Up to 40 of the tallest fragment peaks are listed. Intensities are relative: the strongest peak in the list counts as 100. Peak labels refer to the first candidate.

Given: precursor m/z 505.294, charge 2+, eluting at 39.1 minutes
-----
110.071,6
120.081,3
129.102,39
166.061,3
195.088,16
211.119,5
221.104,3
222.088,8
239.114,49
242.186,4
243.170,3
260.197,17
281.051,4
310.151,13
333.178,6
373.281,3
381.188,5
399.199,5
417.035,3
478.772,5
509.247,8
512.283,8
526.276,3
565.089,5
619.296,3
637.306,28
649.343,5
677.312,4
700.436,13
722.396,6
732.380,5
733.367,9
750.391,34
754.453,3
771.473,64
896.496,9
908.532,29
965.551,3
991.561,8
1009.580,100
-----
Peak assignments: {"260.20": "y2", "373.28": "y3", "700.44": "y6", "771.47": "y7", "908.53": "y8", "239.11": "b2", "310.15": "b3", "381.19": "b4", "509.25": "b5", "637.31": "b6", "750.39": "b7", "242.19": "y2-H2O", "243.17": "y2-NH3", "754.45": "y7-NH3", "221.10": "b2-H2O", "619.30": "b6-H2O", "732.38": "b7-H2O", "733.37": "b7-NH3", "211.12": "a2", "722.40": "a7", "1009.58": "precursor", "399.20": "int AAQQ", "110.07": "Imm-H"}
Leading candidate: THAAQQLKL 99%
Molecular formula: C44H76N14O13
Theoretical neutral mass: 1008.5716 Da
Matched intensity: 76%
Backbone bonds with an ion: 7 of 8
Protein's organism: Homo sapiens
Order not shown by the fragments: K8-L9

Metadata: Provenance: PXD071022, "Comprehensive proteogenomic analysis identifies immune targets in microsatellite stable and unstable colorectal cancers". Organism: Homo sapiens. Sample details: material: primary tumor tissue (colon); clinical group: colorectal adenocarcinoma; extract: HLA class I peptides (W6/32 immunoprecipitation). The peptides were analyzed without enzymatic digestion. The data come from Orbitrap Ascend.